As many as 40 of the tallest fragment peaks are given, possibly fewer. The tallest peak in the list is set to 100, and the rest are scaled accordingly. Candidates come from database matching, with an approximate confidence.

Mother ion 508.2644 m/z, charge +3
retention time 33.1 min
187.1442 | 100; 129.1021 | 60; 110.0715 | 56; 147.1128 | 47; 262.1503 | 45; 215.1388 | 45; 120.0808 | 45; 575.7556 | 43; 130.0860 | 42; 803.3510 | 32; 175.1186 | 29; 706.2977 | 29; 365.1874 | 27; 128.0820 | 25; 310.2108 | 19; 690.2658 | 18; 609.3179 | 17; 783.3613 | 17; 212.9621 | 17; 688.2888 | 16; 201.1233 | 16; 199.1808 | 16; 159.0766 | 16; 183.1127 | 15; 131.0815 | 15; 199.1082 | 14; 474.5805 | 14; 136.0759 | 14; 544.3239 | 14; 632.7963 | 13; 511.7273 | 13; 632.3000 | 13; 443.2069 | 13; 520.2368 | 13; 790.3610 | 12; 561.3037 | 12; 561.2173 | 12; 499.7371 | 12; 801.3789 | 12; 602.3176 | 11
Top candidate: TGFHQEQGHQLLK [0.99]
Formula: C67H103N21O20; Calculated monoisotopic mass: 1521.7688 Da; Mass error: +1.7 ppm; Protein match: Thiopurine S-methyltransferase (TPMT, Q17QQ2); Protein positions: 38-50; Organism: Bos taurus; Observed mass: 1521.771 Da; Stretches of unproven order: Q5-H9
Fragment ions:
187.1442 | 100 "y_3++"; 129.1021 | 60 "y_1-H2O"; 110.0715 | 56 "imm(H)"; 147.1128 | 47 "y_1"; 262.1503 | 45 "n/a"; 215.1388 | 45 "n/a"; 120.0808 | 45 "imm(F)"; 575.7556 | 43 "b_10++"; 130.0860 | 42 "y_1-NH3"; 803.3510 | 32 "n/a"; 175.1186 | 29 "n/a"; 706.2977 | 29 "n/a"; 365.1874 | 27 "n/a"; 128.0820 | 25 "n/a"; 310.2108 | 19 "n/a"; 690.2658 | 18 "n/a"; 609.3179 | 17 "y_10++"; 783.3613 | 17 "n/a"; 212.9621 | 17 "n/a"; 688.2888 | 16 "n/a"; 201.1233 | 16 "n/a"; 199.1808 | 16 "n/a"; 159.0766 | 16 "b_2"; 183.1127 | 15 "n/a"; 131.0815 | 15 "a_2"; 199.1082 | 14 "n/a"; 474.5805 | 14 "y_12+++"; 136.0759 | 14 "n/a"; 544.3239 | 14 "n/a"; 632.7963 | 13 "b_11++ 13C"; 511.7273 | 13 "b_9++"; 632.3000 | 13 "b_11++"; 443.2069 | 13 "b_4"; 520.2368 | 13 "n/a"; 790.3610 | 12 "n/a"; 561.3037 | 12 "n/a"; 561.2173 | 12 "n/a"; 499.7371 | 12 "n/a"; 801.3789 | 12 "n/a"; 602.3176 | 11 "n/a"

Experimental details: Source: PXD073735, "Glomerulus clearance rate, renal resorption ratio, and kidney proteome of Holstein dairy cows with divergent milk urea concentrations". Sampled organism(s): Bos taurus. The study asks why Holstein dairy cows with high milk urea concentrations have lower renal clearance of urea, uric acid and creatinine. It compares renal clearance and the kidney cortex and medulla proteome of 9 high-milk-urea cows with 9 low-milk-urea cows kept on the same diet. The sample: strain: German Holstein; material: kidney cortex and medulla; medium: total mixed ration, 15% crude protein. Peptides were produced with trypsin as the protease. Instrument used: Q Exactive HF.